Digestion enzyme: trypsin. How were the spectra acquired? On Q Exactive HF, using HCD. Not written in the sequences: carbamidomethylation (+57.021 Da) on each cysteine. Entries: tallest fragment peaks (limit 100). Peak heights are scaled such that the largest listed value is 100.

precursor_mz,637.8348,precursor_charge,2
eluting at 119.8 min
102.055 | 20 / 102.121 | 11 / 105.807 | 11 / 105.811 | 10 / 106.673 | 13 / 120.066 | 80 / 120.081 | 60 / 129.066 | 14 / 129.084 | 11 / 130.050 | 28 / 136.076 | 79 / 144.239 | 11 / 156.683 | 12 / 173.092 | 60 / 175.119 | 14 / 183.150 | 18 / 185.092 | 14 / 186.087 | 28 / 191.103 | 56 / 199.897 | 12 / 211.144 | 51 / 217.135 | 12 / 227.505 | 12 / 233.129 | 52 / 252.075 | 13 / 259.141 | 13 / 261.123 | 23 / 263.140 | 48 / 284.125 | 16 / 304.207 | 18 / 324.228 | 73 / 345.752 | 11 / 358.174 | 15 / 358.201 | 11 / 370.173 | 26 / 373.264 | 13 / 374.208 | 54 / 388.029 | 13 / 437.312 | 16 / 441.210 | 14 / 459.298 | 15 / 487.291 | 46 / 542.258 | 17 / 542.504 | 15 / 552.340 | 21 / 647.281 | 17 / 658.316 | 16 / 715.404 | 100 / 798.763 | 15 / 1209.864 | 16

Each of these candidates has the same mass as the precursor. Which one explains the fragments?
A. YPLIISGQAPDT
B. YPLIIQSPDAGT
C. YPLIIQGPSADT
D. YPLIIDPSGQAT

D, YPLIIDPSGQAT. b and y ions matched in the spectrum: 4 for A, 4 for B, 4 for C and 6 for D.

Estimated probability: 99%
Assignments: 102.06 (y(1)-H2O), 120.07 (y(1)), 136.08 (imm. Y), 173.09 (y(2)-H2O), 183.15 (int. PL-CO), 185.09 (int. PS), 186.09 (int. GQ), 191.10 (y(2)), 211.14 (int. PL), 233.13 (a(2)), 261.12 (b(2)), 324.23 (int. PLI), 358.17 (y(4)-H2O), 370.17 (int. PSGQ), 374.21 (b(3)), 437.31 (int. PLII), 441.21 (int. PSGQA), 459.30 (a(4)), 487.29 (b(4)), 542.26 (y(6)-H2O), 552.34 (int. PLIID), 715.40 (b(6))